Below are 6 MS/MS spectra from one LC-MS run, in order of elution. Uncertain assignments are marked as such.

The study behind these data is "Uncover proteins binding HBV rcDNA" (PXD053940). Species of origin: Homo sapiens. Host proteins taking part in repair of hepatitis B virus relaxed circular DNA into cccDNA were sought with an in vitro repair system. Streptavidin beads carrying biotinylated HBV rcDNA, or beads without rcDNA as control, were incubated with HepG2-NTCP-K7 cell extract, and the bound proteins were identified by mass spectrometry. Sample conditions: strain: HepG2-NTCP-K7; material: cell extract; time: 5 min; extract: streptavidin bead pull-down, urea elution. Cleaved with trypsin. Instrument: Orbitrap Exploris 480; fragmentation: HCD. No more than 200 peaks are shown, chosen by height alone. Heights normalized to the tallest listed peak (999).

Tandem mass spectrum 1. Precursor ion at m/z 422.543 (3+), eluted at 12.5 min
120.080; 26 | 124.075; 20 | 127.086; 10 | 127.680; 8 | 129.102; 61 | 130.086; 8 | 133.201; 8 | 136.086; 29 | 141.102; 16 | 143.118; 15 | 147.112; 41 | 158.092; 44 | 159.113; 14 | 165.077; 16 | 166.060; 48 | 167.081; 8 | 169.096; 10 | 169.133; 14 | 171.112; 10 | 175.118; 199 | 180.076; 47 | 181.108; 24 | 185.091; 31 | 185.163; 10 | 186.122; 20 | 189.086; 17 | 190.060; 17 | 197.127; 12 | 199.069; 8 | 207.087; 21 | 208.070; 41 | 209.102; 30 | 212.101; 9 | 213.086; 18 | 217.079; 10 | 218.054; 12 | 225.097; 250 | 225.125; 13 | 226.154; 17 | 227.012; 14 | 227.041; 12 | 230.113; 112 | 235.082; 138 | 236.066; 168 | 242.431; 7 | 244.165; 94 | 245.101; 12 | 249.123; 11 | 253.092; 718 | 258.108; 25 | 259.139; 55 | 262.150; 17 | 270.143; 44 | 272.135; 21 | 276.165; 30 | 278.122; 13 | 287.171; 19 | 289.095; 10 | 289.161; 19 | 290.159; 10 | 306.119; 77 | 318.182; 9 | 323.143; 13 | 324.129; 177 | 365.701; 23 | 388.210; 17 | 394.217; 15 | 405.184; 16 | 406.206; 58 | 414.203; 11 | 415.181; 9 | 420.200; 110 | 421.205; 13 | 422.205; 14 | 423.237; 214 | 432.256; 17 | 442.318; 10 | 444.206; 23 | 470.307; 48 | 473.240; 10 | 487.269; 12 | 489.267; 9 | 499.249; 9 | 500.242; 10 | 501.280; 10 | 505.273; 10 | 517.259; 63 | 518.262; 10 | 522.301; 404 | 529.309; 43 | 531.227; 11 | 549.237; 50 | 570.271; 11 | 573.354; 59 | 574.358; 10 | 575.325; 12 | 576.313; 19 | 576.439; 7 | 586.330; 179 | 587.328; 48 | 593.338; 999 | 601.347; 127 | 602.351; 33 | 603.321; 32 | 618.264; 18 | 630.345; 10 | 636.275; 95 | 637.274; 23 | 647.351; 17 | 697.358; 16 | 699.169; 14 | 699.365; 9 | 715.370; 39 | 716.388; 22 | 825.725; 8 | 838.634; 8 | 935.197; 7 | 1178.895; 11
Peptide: (+57.02)-TKTEISEMNR 0.20; or TK(+57.02)TEISEMNR 0.15
Localization is not certain.
Peak assignments (top candidate): y1+ 175.118, y2+ 289.161, y3+ 420.200, y4+ 549.237, y5+ 636.275, b2+ 287.171, b4+ 517.259, b5+ 630.345, y1-NH3+ 158.092, y2-NH3+ 272.135, y4-H2O+ 531.227, y5-H2O+ 618.264, b2-NH3+ 270.143, b4-H2O+ 499.249, b6-H2O+ 699.365, a4+ 489.267, a5+ 602.351, y3+ M+1 421.205, b4+ M+1 518.262, y5+ M+1 637.274

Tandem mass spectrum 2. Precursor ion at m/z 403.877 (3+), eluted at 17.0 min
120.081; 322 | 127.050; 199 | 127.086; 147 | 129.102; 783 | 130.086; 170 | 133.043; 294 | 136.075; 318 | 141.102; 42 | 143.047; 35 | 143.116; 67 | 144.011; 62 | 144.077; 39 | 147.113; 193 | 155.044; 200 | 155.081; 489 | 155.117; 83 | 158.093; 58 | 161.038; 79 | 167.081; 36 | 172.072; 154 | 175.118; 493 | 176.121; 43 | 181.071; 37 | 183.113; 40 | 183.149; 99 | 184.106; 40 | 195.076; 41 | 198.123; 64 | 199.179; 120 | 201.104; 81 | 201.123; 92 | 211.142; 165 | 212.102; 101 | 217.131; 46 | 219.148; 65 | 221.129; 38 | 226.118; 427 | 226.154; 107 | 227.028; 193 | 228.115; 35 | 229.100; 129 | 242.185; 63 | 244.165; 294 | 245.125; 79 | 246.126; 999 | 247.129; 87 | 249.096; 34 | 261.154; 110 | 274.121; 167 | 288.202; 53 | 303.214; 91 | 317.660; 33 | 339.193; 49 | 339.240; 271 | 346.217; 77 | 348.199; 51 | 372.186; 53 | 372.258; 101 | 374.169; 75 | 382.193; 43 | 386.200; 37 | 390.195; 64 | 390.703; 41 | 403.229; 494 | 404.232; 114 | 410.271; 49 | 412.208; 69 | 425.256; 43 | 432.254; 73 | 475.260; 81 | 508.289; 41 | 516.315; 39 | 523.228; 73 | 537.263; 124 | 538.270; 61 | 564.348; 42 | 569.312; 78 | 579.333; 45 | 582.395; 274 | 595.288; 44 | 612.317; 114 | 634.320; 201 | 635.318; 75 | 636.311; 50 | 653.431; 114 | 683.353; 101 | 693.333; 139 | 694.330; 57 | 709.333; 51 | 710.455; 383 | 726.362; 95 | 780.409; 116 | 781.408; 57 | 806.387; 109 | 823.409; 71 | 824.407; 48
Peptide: C(+57.02)IIPNHEK(+43.01)R 0.90
Elemental formula: C50H84N18O15S
Explained intensity: 23%
Backbone bonds with an ion: 7 of 8
Residues whose order the peaks leave open: C1-I2
Peak assignments: y1+ 175.118, y2+ 346.217, y3+ 475.260, y4+ 612.317, y5+ 726.362, y6+ 823.409, y6++ 412.208, b2+ 274.121, y1-NH3+ 158.093, y4-NH3+ 595.288, y5-NH3+ 709.333, y6-NH3+ 806.387, a1+ 133.043, a2+ 246.126, y1+ M+1 176.121, a2+ M+1 247.129, y6+ M+1 824.407

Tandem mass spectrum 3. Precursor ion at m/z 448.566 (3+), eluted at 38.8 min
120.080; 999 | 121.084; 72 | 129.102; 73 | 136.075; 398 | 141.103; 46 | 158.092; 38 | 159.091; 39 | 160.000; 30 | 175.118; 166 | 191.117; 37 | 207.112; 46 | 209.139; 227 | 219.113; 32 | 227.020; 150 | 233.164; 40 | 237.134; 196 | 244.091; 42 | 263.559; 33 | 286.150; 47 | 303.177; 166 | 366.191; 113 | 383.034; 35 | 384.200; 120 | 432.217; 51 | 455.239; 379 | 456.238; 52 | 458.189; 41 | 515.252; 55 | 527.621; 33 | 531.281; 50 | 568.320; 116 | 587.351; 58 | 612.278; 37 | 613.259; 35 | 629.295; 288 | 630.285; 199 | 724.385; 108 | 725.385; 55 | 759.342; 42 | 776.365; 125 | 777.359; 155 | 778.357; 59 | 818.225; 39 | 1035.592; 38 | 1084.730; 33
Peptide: HVFAIFNT(-18.01)EQR 0.90
Elemental formula: C62H90N18O16
Explained intensity: 65%
Backbone bonds with an ion: 9 of 10
Residues whose order the peaks leave open: H1-V2
Peak assignments: y1+ 175.118, y2+ 303.177, y3+ 432.217, y4+ 515.252, y5+ 629.295, y6+ 776.365, b2+ 237.134, b3+ 384.200, b4+ 455.239, b5+ 568.320, y1-NH3+ 158.092, y2-NH3+ 286.150, y5-NH3+ 612.278, y6-NH3+ 759.342, b3-H2O+ 366.191, a2+ 209.139, internal-FA-CO 191.117, internal-FA 219.113, Imm-F 120.080, Imm-F M+1 121.084, b4+ M+1 456.238

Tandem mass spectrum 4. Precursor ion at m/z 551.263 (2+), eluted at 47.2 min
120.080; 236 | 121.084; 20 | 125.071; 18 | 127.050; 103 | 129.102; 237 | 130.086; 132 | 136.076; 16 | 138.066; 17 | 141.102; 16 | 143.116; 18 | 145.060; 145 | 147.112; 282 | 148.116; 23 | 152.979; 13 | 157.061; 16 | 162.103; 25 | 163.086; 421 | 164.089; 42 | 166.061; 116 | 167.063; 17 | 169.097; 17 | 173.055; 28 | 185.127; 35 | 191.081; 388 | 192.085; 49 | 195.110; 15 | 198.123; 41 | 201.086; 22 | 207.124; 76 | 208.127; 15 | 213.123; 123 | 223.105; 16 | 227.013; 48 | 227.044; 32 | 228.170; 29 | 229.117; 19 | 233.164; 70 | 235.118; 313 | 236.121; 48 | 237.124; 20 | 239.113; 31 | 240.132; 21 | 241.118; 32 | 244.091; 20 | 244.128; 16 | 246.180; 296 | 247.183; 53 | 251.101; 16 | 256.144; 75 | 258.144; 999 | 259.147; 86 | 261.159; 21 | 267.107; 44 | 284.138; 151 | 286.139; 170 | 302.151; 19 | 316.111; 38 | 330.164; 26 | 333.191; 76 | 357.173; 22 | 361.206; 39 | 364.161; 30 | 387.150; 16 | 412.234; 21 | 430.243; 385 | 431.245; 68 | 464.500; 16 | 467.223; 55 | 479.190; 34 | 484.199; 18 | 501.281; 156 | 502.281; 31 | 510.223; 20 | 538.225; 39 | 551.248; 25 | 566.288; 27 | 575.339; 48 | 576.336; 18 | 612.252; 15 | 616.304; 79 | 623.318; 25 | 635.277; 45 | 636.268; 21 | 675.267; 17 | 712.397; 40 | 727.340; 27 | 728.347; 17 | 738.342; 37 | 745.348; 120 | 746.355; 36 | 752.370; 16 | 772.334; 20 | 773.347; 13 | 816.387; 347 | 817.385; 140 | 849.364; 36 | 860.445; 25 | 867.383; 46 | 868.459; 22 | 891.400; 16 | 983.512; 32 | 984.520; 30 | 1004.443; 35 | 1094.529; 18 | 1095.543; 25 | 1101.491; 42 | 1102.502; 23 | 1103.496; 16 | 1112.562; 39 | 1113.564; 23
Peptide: (+57.02)-DLAEDAPWK 0.90
Elemental formula: C49H72N12O17
Explained intensity: 50%
Backbone bonds with an ion: 8 of 8
Residues whose order the peaks leave open: none
Peak assignments: y1+ 147.112, y2+ 333.191, y3+ 430.243, y4+ 501.281, y5+ 616.304, y6+ 745.348, y7+ 816.387, b1+ 173.055, b2+ 286.139, b3+ 357.173, y1-H2O+ 129.102, y1-NH3+ 130.086, y3-H2O+ 412.234, y6-H2O+ 727.340, a1+ 145.060, a2+ 258.144, internal-AP-CO 141.102, internal-AP 169.097, internal-LA 185.127, internal-AE 201.086, internal-PW-CO 256.144, internal-PW 284.138, internal-AED 316.111, internal-AEDA 387.150, y1+ M+1 148.116, a2+ M+1 259.147, y3+ M+1 431.245, y4+ M+1 502.281, y6-H2O+ M+1 728.347, y6+ M+1 746.355, y7+ M+1 817.385

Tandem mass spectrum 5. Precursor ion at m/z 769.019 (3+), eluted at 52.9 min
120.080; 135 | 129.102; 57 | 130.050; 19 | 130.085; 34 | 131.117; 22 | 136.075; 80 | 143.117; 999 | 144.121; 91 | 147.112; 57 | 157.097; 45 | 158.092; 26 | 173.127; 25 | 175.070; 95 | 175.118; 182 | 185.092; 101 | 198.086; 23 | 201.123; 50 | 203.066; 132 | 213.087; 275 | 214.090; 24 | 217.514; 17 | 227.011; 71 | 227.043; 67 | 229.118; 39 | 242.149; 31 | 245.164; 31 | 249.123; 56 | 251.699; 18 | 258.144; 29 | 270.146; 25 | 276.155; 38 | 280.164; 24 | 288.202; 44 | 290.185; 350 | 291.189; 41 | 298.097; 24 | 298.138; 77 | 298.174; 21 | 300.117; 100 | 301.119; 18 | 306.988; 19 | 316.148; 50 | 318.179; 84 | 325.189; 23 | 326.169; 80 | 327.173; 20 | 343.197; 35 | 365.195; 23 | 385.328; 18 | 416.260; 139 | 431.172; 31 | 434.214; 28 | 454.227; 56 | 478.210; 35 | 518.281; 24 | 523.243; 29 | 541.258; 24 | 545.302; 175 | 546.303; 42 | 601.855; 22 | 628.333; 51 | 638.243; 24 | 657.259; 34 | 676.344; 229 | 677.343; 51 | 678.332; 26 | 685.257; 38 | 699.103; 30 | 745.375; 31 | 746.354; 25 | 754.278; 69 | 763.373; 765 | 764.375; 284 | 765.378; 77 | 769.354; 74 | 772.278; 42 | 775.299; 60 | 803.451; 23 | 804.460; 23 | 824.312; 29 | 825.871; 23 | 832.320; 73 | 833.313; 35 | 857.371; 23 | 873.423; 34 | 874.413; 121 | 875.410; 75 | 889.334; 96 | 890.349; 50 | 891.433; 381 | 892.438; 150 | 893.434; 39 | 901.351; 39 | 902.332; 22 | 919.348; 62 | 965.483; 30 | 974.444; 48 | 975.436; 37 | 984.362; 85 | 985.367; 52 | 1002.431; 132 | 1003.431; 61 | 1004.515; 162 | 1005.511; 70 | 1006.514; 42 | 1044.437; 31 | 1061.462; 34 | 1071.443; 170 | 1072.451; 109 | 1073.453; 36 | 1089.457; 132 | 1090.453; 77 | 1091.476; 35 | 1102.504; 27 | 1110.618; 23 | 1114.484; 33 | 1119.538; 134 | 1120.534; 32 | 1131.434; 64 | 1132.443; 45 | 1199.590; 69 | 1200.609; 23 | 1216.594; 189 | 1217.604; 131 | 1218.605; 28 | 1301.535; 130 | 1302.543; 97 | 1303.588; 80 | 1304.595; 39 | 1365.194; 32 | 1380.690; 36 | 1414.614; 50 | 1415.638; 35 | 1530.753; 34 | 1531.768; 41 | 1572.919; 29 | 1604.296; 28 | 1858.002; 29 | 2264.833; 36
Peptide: (+57.02)-IFC(+57.02)C(+57.02)HGGLSPDLQSMEQIR 0.65
Peak assignments: y1+ 175.118, y2+ 288.202, y3+ 416.260, y4+ 545.302, y5+ 676.344, y6+ 763.373, y7+ 891.433, y8+ 1004.515, y9+ 1119.538, y10+ 1216.594, y14+ 1530.753, b2+ 318.179, b3+ 478.210, b4+ 638.243, b5+ 775.299, b6+ 832.320, b7+ 889.334, b8+ 1002.431, b9+ 1089.457, b11+ 1301.535, b12+ 1414.614, y1-NH3+ 158.092, y6-NH3+ 746.354, y7-H2O+ 873.423, y7-NH3+ 874.413, b9-H2O+ 1071.443, a1+ 143.117, a2+ 290.185, a9+ 1061.462, internal-SP-CO 157.097, internal-LS-CO 173.127, internal-SP 185.092, internal-LS 201.123, internal-PD 213.087, internal-DL 229.118, internal-LQ 242.149, internal-GLS 258.144, internal-LSP-H2O 280.164, internal-C(+57.02)H 298.097, internal-LSP 298.174, internal-SPD 300.117, internal-PDL 326.169, internal-HGGL 365.195, internal-PDLQ 454.227, internal-PDLQS 541.258, Imm-F 120.080, a1+ M+1 144.121, internal-PD M+1 214.090, a2+ M+1 291.189, internal-SPD M+1 301.119, internal-PDL M+1 327.173, y4+ M+1 546.303, y5+ M+1 677.343, y6+ M+1 764.375, y6+ M+2 765.378, y7-NH3+ M+1 875.410, y7+ M+1 892.438, y7+ M+2 893.434, b8+ M+1 1003.431, y8+ M+1 1005.511, y8+ M+2 1006.514, b9-H2O+ M+1 1072.451, b9-H2O+ M+2 1073.453, b9+ M+1 1090.453, y9+ M+1 1120.534, y10+ M+1 1217.604, y10+ M+2 1218.605, b11+ M+1 1302.543, y14+ M+1 1531.768

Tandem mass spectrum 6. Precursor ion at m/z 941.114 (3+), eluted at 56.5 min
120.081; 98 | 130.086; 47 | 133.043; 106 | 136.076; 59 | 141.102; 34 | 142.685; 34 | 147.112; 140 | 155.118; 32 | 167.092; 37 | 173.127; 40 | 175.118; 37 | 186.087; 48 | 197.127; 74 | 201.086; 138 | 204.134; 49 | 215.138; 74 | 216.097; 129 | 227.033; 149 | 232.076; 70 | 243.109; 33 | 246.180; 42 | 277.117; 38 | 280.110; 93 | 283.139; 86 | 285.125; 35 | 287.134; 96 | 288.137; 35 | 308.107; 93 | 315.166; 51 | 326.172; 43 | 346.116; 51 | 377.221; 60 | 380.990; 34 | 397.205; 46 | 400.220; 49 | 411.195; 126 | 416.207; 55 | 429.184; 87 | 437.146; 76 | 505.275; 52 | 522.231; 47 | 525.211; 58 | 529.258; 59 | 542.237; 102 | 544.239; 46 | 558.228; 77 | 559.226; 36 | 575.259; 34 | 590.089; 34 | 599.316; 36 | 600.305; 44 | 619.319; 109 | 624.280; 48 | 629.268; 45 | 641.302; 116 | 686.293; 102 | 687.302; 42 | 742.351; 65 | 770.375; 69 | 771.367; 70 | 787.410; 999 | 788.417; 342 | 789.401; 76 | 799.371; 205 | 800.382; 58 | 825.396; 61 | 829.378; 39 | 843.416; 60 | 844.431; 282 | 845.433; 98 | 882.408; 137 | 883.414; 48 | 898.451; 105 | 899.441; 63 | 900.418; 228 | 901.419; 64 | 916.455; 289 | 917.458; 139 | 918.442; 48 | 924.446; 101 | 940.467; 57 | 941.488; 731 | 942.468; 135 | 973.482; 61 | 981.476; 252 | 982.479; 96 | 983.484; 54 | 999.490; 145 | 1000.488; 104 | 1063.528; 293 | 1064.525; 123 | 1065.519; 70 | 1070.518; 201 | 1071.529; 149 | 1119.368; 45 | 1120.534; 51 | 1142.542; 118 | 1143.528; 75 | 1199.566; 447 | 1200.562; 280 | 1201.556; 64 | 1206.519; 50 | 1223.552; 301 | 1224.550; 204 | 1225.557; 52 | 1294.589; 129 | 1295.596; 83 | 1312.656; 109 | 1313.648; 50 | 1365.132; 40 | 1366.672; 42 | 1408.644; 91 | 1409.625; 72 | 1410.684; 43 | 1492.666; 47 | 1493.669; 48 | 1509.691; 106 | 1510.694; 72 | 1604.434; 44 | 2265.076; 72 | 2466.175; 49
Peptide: (+57.02)-AYHEQLTVAEITNAC(+57.02)FEPANQMVK 0.60; or AYH(+57.02)EQLTVAEITNAC(+57.02)FEPANQMVK 0.10
Localization is not certain.
Peak assignments (top candidate): y1+ 147.112, y2+ 246.180, y3+ 377.221, y4+ 505.275, y5+ 619.319, y7+ 787.410, y8+ 916.455, y9+ 1063.528, y10+ 1223.552, y11+ 1294.589, y12+ 1408.644, y13+ 1509.691, b3+ 429.184, b4+ 558.228, b5+ 686.293, b6+ 799.371, b7+ 900.418, b8+ 999.490, b9+ 1070.518, b10+ 1199.566, b11+ 1312.656, y1-NH3+ 130.086, y7-NH3+ 770.375, y8-H2O+ 898.451, y8-NH3+ 899.441, y10-NH3+ 1206.519, y13-NH3+ 1492.666, b7-H2O+ 882.408, b8-H2O+ 981.476, internal-NA 186.087, internal-LT-H2O 197.127, internal-AE 201.086, internal-LT 215.138, internal-TN 216.097, internal-AC(+57.02) 232.076, internal-NQ 243.109, internal-FE 277.117, internal-C(+57.02)F-CO 280.110, internal-PAN 283.139, internal-TNA 287.134, internal-C(+57.02)F 308.107, internal-NAC(+57.02) 346.116, internal-ITNA 400.220, internal-PANQ 411.195, internal-C(+57.02)FE 437.146, internal-PANQM 542.237, internal-PANQMV 641.302, Imm-F 120.081, Imm-C(cam) 133.043, Imm-Y 136.076, internal-TNA M+1 288.137, b5+ M+1 687.302, y7+ M+1 788.417, b7-H2O+ M+1 883.414, b7+ M+1 901.419, y8+ M+1 917.458, b8-H2O+ M+1 982.479, b8-H2O+ M+2 983.484, b8+ M+1 1000.488, y9+ M+1 1064.525, y9+ M+2 1065.519, b9+ M+1 1071.529, b10+ M+1 1200.562, b10+ M+2 1201.556, y10+ M+1 1224.550, y10+ M+2 1225.557, y11+ M+1 1295.596, y13-NH3+ M+1 1493.669, y13+ M+1 1510.694